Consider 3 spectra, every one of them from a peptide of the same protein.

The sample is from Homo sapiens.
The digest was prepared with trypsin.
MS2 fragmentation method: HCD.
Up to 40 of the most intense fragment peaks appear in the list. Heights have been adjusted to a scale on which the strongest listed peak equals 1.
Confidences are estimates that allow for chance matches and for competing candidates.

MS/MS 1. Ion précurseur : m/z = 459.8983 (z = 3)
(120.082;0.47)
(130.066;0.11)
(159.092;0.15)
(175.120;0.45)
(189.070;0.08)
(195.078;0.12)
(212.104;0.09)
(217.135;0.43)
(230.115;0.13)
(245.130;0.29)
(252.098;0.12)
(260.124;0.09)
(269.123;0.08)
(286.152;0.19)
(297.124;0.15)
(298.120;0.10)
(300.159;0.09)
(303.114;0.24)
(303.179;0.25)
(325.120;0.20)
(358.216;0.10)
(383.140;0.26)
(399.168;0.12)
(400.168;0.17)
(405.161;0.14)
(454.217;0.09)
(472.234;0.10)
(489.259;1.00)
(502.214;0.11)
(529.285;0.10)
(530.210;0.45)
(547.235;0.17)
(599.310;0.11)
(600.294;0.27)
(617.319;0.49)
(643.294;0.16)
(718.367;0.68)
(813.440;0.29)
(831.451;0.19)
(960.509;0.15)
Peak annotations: [(120.082, "immonium F"), (159.092, "immonium W"), (175.120, "y1"), (189.070, "b2"), (212.104, "internal-NP"), (230.115, "internal-TQ"), (245.130, "y3++"), (286.152, "y2-NH3"), (303.114, "b3"), (303.179, "y2"), (358.216, "internal-PFL"), (383.140, "b4-NH3"), (400.168, "b4"), (472.234, "y3-NH3"), (489.259, "y3"), (529.285, "y8-H2O++"), (530.210, "b5-NH3"), (547.235, "b5"), (599.310, "y4-H2O"), (600.294, "y4-NH3"), (617.319, "y4"), (643.294, "b6-NH3"), (718.367, "y5"), (813.440, "y6-H2O"), (831.451, "y6"), (960.509, "y7-H2O")]
Top hit: MGNPFLTQWQR [0.99]

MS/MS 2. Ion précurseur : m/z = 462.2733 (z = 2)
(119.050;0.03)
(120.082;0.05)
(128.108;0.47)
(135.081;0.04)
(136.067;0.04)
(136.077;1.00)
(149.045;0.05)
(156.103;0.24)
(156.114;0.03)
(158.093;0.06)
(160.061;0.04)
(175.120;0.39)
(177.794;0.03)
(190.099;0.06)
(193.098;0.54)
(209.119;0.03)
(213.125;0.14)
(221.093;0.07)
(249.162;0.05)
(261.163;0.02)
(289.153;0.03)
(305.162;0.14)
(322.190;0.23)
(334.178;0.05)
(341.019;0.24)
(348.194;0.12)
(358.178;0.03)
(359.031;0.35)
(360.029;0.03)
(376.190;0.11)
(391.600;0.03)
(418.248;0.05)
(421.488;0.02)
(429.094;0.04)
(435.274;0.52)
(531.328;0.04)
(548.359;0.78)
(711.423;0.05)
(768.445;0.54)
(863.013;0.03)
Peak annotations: [(120.082, "immonium F"), (128.108, "a1"), (136.077, "immonium Y"), (156.103, "b1"), (158.093, "y1-NH3"), (175.120, "y1"), (193.098, "internal-GY-CO"), (213.125, "b2"), (221.093, "internal-GY"), (261.163, "internal-LF"), (305.162, "y2-NH3"), (322.190, "y2"), (334.178, "internal-GYL"), (348.194, "a3"), (358.178, "b3-H2O"), (376.190, "b3"), (418.248, "y3-NH3"), (435.274, "y3"), (531.328, "y4-NH3"), (548.359, "y4"), (711.423, "y5"), (768.445, "y6")]
Top hit: [Acetyl]-LGYLLFR [0.99]

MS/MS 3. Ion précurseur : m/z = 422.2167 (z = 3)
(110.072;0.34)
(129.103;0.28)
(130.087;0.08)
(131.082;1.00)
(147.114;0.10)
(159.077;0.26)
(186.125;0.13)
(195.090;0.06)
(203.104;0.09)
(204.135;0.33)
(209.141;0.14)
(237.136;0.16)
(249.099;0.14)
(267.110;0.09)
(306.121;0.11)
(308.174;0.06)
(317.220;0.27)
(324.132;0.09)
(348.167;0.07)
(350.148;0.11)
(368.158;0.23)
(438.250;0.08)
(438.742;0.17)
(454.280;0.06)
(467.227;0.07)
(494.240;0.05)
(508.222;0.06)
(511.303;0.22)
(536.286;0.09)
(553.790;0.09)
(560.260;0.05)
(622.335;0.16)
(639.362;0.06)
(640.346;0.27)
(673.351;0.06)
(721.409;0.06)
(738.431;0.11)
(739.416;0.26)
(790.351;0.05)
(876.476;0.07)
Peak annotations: [(110.072, "immonium H"), (129.103, "y1-H2O"), (130.087, "y1-NH3"), (131.082, "a2"), (147.114, "y1"), (159.077, "b2"), (186.125, "y2-H2O"), (195.090, "internal-GH"), (204.135, "y2"), (209.141, "internal-HV-CO"), (237.136, "internal-HV"), (249.099, "internal-EH-H2O"), (267.110, "internal-EH"), (308.174, "internal-GHL"), (317.220, "y3"), (324.132, "internal-Q[Deamidated]GH"), (350.148, "internal-TEH-H2O"), (368.158, "internal-TEH"), (438.742, "y8++"), (454.280, "y4"), (467.227, "internal-TEHV"), (508.222, "b5-H2O"), (511.303, "y5"), (553.790, "y10++"), (640.346, "y6"), (739.416, "y7"), (876.476, "y8")]
Top hit: SATEHVQ[Deamidated]GHLGK [0.99]

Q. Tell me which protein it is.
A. Beta-adrenergic receptor kinase 1 (GRK2, P25098).

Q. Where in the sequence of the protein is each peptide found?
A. LGYLLFR (63-69), SATEHVQGHLGK (127-138), MGNPFLTQWQR (568-578).

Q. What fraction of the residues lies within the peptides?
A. Coverage 4% (30/689 residues).